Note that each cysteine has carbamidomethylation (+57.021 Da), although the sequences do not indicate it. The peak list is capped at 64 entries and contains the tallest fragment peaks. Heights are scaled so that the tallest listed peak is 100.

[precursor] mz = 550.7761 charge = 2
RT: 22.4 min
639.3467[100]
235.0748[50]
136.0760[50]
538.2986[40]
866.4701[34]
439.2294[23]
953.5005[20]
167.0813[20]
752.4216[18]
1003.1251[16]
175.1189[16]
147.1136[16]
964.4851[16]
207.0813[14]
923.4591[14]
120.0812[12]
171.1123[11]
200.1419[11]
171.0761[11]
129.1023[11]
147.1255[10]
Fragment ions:
639.35 y5
235.07 b2
136.08 Imm-Y
538.30 y4
866.47 y7
439.23 y3
953.50 y8
752.42 y6
175.12 y1
207.08 a2
171.08 b2-CH4SO
Top candidate: M(+15.99)SNITVTYR [0.99]
Mods: oxidation on M1
Monoisotopic mass: 1099.5332 Da
Share of listed intensity explained: 73%
Cleavages seen: 7 of 8
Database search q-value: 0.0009
Protein: Small nuclear ribonucleoprotein Sm D3 (SNRPD3, P62318)
Residues: 43-51
Protein's organism: Homo sapiens
Precursor neutral mass: 1099.538 Da
Peptide ends: one end was not made by the enzyme

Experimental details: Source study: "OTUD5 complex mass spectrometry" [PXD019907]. Sample species: Homo sapiens. Experimental condition: strain: Hep3B; material: nuclear extract; genotype: stable Flag-OTUD5 overexpression; treatment: bait: Flag-OTUD5; medium: DMEM with 10% FBS; extract: anti-Flag M2 immunoprecipitation. Enzymatic digestion was performed using trypsin. The measurements used Q Exactive HF as the mass spectrometer and HCD for fragmentation.